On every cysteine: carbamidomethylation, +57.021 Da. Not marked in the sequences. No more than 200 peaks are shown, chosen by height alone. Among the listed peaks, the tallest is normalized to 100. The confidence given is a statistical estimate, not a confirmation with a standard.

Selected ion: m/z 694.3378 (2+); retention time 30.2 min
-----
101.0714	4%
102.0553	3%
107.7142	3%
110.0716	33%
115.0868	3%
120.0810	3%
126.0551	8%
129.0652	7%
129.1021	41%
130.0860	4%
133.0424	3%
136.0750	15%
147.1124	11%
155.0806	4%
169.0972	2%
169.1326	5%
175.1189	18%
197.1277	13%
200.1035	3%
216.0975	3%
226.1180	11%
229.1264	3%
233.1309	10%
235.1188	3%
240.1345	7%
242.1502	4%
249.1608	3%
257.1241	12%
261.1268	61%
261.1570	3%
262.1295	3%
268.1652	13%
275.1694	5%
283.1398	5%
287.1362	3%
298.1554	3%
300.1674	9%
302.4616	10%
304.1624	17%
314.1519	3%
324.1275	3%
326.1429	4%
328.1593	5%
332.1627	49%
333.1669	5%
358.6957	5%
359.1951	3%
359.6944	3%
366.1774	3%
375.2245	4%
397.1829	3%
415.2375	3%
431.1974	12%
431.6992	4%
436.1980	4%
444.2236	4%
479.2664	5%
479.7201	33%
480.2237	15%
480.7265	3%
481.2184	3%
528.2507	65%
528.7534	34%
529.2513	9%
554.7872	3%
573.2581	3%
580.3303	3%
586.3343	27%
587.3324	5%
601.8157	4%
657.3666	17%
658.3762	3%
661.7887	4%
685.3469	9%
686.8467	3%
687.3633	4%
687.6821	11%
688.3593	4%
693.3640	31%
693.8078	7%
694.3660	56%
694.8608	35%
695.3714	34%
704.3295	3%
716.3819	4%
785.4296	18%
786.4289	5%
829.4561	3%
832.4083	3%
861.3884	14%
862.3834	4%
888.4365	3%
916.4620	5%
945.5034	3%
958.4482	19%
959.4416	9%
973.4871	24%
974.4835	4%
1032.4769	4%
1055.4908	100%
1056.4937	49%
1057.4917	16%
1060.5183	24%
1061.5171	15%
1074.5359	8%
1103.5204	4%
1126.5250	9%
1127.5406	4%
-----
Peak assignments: 175.1189 is y1+, 586.3343 is y5+, 657.3666 is y6+, 785.4296 is y7+, 916.4620 is y8+, 973.4871 is y9+, 1060.5183 is y10+, 129.0652 is b2+, 200.1035 is b3+, 257.1241 is b4+, 328.1593 is b5+, 397.1829 is b6-H2O+, 101.0714 is a2+, 300.1674 is a5+, 685.3469 is p-H2O++, 587.3324 is y5+ isotope, 658.3762 is y6+ isotope, 786.4289 is y7+ isotope, 974.4835 is y9+ isotope, 1061.5171 is y10+ isotope
Suggested sequence: AGAGASGMQAPNSIR
Est. probability: 0.99
Mods: none; Elemental formula: C55H94N20O20S; Monoisotopic mass: 1386.6674 Da; Neutral mass: 1386.661 Da; Order taken from the database: A1-G2, P11-I14

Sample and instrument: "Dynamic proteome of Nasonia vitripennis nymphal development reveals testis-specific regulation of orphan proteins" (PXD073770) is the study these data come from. Organism(s): Nasonia vitripennis. Digestion enzyme: trypsin. The measurements were made on Q Exactive HF.